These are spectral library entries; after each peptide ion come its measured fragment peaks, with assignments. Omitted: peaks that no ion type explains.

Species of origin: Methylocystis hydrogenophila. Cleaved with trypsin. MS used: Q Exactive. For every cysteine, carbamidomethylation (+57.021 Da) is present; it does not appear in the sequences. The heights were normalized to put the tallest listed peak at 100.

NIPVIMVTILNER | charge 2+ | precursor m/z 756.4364
'104.053' '3' <M immonium>, '175.119' '20' <y1>, '200.139' '100' <a2>, '228.134' '35' <b2>, '304.163' '8' <y2>
'310.212' '46' <int(IPV)>, '325.186' '4' <b3>, '418.205' '7' <y3>, '531.286' '16' <y4>, '540.321' '7' <int(PVIMV)>
'642.871' '20' <y11 2+>, '644.375' '15' <y5>, '745.421' '55' <y6>, '844.491' '46' <y7>, '975.530' '68' <y8>
'1088.614' '82' <y9>, '1187.692' '13' <y10>, '1284.735' '95' <y11>
Probability: 99%

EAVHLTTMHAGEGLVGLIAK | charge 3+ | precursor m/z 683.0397
'147.113' '55' <y1>, '157.097' '63' <int(VG)>, '171.113' '15' <int(AV)>, '173.092' '33' <a2>, '183.076' '18' <b2-H2O>
'201.087' '45' <b2>, '201.123' '18' <y2-NH3>, '218.150' '74' <y2>, '251.151' '21' <int(HL)>, '270.182' '16' <int(GLV)>
'331.234' '27' <y3>, '419.202' '16' <b4-H2O>, '437.214' '34' <b4>, '501.339' '36' <y5>, '501.745' '36' <b9-H2O 2+>
'510.750' '46' <b9 2+>, '537.261' '17' <b10-H2O 2+>, '546.268' '18' <b10 2+>, '550.303' '23' <b5>, '574.777' '20' <b11 2+>
'582.839' '41' <y12 2+>, '583.325' '84' <y17 3+>, '600.404' '26' <y6>, '639.297' '21' <b12 2+>, '658.807' '32' <b13-H2O 2+>
'667.811' '40' <b13 2+>, '668.310' '40' <b13 2+ isotope>, '677.034' '84' <precursor-H2O 3+>, '715.345' '22' <b14-H2O 2+>, '724.352' '46' <b14 2+>
'734.384' '21' <b7-H2O>, '749.407' '49' <y15 2+>, '752.396' '15' <b7>, '770.513' '40' <y8>, '773.883' '18' <b15 2+>
'793.390' '45' <b16-H2O 2+>, '802.400' '95' <b16 2+>, '805.950' '55' <y16 2+>, '858.936' '22' <b17 2+>, '865.423' '50' <b8-H2O>
'874.478' '39' <y17 2+>, '883.430' '31' <b8>, '899.548' '15' <y9>, '956.580' '100' <y10>, '1027.615' '80' <y11>
Probability: 99%

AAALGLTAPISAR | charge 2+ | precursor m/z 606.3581
'86.097' '57' <L/I immonium>, '115.087' '11' <a2>, '143.082' '33' <b2>, '143.118' '6' <int(LG-CO)>, '157.134' '14' <int(AL-CO)>
'169.097' '17' <int(AP)>, '171.113' '6' <int(LG)>, '175.119' '16' <y1>, '183.149' '13' <int(PI-CO)>, '185.129' '10' <int(AL)>
'187.145' '5' <int(LT-CO)>, '197.129' '4' <int(LT-H2O)>, '211.144' '11' <int(PI)>, '214.119' '82' <b3>, '215.140' '3' <int(LT)>
'242.150' '9' <int(ALG)>, '256.165' '5' <int(AAL)>, '282.181' '8' <int(API)>, '299.207' '13' <a4>, '313.186' '7' <int(AALG)>
'327.202' '7' <b4>, '333.191' '8' <y3>, '356.230' '8' <a5>, '384.224' '16' <b5>, '469.314' '5' <a6>
'497.308' '3' <b6>, '543.325' '37' <y5>, '597.852' '10' <precursor-NH3 2+>, '614.362' '33' <y6>, '715.409' '77' <y7>
'828.494' '24' <y8>, '867.504' '4' <y9-H2O>, '885.515' '100' <y9>, '998.599' '13' <y10>, '1069.633' '4' <y11>
Probability: 99%